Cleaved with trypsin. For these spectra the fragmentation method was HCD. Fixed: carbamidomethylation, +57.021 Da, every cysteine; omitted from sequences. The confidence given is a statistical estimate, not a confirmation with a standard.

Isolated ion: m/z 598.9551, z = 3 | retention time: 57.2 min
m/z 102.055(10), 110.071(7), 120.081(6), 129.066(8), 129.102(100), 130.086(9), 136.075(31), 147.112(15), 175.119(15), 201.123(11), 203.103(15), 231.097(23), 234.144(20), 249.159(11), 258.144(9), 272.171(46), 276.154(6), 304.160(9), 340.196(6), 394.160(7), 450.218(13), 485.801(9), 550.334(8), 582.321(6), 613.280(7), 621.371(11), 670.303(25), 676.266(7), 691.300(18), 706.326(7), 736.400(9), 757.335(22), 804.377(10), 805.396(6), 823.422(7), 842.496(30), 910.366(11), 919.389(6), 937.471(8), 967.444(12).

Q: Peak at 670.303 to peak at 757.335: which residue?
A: Difference 87.032, in line with serine (S) (residue mass 87.032).

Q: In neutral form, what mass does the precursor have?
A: Evaluating 3 × (m/z − 1.00728) gives 1793.843 Da.

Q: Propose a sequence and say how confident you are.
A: KPNPLAN(deam)SNTSGYSESK (0.98)

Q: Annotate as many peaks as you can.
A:
147.112	y(1)
234.144	y(2)
450.218	y(4)
613.280	y(5)
670.303	y(6)
757.335	y(7)
340.196	b(3)
550.334	b(5)
621.371	b(6)
736.400	b(7)
823.422	b(8)
937.471	b(9)
129.102	y(1)-18
130.086	y(1)-17
102.055	imm(E)
136.075	imm(Y)

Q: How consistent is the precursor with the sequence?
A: The calculated m/z comes out at 598.9550, for an error of +0.2 ppm.